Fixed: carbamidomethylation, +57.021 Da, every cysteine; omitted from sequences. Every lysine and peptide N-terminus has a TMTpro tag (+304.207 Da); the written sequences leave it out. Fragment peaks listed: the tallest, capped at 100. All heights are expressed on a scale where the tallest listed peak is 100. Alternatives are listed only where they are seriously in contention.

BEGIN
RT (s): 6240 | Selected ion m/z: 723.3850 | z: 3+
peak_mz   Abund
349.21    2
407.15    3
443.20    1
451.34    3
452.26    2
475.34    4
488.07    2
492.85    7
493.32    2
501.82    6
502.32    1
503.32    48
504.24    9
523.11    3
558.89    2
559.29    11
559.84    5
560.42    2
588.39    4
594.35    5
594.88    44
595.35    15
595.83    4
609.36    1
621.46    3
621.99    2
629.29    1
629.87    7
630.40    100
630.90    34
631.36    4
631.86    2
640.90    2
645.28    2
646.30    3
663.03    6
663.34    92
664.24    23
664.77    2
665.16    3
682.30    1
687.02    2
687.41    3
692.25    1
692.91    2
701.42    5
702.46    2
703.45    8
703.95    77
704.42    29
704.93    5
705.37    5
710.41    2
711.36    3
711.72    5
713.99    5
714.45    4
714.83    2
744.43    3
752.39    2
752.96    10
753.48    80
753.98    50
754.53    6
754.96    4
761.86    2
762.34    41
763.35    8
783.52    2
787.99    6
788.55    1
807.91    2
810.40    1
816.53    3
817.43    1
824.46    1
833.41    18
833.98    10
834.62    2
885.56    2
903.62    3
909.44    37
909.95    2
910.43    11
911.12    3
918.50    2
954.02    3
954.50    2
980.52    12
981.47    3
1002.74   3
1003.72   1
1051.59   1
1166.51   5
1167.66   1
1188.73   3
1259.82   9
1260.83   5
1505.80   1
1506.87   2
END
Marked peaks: 503.32 (y(5)) | 663.34 (y(6)) | 762.34 (y(7)) | 909.44 (y(8)) | 980.52 (y(9)) | 1051.59 (y(10)) | 1166.51 (y(11)) | 475.34 (b(2)) | 588.39 (b(3)) | 701.42 (b(4)) | 816.53 (b(5)) | 903.62 (b(6)) | 1002.74 (b(7)) | 559.29 (b(8)++) | 1188.73 (b(9)) | 594.88 (b(9)++) | 1259.82 (b(10)) | 630.40 (b(10)++) | 703.95 (b(11)++) | 753.48 (b(12)++) | 833.41 (b(13)++) | 954.02 (b(16)++) | 645.28 (y(6)-H2O) | 646.30 (y(6)-NH3) | 621.46 (b(10)-H2O++) | 504.24 (y(5) M+1) | 664.24 (y(6) M+1) | 702.46 (b(4) M+1) | 763.35 (y(7) M+1) | 817.43 (b(5) M+1) | 981.47 (y(9) M+1) | 1003.72 (b(7) M+1) | 1167.66 (y(11) M+1) | 1260.83 (b(10) M+1)
Possible identities:
- GIILDSVDAAFVCPGSSR (confidence 99%)
Molecular formula: C88[13C]7H155N23[15N]2O30S
Calculated monoisotopic mass: 2167.1268 Da
Precursor mass error: +2.9 ppm
Intensity explained: 67%
Bonds covered: 13 of 17
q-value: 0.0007
Neutral mass: 2167.133 Da
Specificity: one end was not made by the enzyme

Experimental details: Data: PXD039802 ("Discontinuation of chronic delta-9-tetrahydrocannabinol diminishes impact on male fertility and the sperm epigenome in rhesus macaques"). The biological source of the sample is Macaca mulatta. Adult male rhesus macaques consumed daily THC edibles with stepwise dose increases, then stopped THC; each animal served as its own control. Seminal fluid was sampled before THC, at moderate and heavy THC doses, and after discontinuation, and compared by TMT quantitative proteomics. Experimental condition: run type: fraction series; material: seminal fluid; mixed conditions: pre-THC, moderate THC, heavy THC and post-discontinuation samples plus pooled reference. Protein digestion was performed with trypsin. The instrument used was Orbitrap Fusion. The fragment scans are low resolution (about ±0.5 m/z).